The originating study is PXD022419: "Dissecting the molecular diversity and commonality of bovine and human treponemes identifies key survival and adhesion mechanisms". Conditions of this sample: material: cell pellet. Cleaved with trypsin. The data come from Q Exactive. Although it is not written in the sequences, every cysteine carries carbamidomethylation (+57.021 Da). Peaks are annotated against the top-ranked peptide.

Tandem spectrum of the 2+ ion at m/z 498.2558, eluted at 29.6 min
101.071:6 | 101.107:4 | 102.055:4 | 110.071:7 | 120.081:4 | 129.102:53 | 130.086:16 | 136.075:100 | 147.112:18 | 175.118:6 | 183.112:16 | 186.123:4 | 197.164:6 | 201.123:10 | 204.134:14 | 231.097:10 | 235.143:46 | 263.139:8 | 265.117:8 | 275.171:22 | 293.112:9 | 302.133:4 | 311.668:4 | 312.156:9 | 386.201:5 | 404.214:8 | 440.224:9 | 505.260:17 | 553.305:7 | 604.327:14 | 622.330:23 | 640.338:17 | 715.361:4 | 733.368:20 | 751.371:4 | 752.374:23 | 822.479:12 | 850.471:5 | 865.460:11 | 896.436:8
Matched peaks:
ion	m/z
y1	147.11
y2	204.13
y3	275.17
y4	404.21
y5	505.26
y6	604.33
y7	733.37
y8	896.44
b2	263.14
y1-H2O	129.10
y1-NH3	130.09
y2-H2O	186.12
y4-H2O	386.20
y7-H2O	715.36
a2	235.14
int VT-H2O	183.11
int VT	201.12
int TE	231.10
int YE-CO	265.12
int YE	293.11
int TEA	302.13
immonium K	101.11
immonium E	102.06
immonium Y	136.08
Putative peptide: VYEVTEAGK (0.99)
Modified residues: none | Formula: C44H70N10O16 | Intensity explained: 74% | Cleavages seen: 8 of 8 | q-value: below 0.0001 | Residues whose order the peaks leave open: none